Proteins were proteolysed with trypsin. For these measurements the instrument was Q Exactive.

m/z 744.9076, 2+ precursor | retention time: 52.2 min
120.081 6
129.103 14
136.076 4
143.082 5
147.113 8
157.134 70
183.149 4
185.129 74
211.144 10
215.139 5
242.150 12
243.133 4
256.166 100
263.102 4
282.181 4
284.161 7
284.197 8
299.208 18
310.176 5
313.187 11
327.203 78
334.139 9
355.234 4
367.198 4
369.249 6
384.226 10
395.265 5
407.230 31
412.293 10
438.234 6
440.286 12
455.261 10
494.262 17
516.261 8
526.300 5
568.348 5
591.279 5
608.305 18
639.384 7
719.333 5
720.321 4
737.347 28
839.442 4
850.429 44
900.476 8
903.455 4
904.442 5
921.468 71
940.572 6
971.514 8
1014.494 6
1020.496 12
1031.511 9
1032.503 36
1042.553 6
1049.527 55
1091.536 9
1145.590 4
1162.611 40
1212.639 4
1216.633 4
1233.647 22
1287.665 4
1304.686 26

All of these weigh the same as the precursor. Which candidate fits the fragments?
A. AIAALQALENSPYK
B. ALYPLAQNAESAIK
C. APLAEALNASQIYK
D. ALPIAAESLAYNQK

A

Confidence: 99%
Fragment annotation: 256.166: b3, 327.203: b4, 185.129: b2, 921.468: y8, 157.134: a2, 1049.527: y9, 850.429: y7, 1162.611: y10, 1032.503: y9-NH3, 407.230: y3, 737.347: y6, 1304.686: y12, 1233.647: y11, 299.208: a4, 608.305: y5, 494.262: y4, 129.103: y1-H2O, 242.150: int LQ, 440.286: b5, 313.187: int ALQ, 412.293: a5, 384.226: int AALQ, 1031.511: y9-H2O, 516.261: y9-H2O²⁺, 147.113: y1, 639.384: b7, 369.249: int IAAL, 310.176: y2, 568.348: b6, 591.279: y5-NH3, 719.333: y6-H2O, 215.139: int LE-CO, 143.082: int AA, 904.442: y8-NH3, 243.133: int LE, 1287.665: y12-NH3, 903.455: y8-H2O, 720.321: y6-NH3, 1145.590: y10-NH3, 136.076: Imm-Y, 1216.633: y11-NH3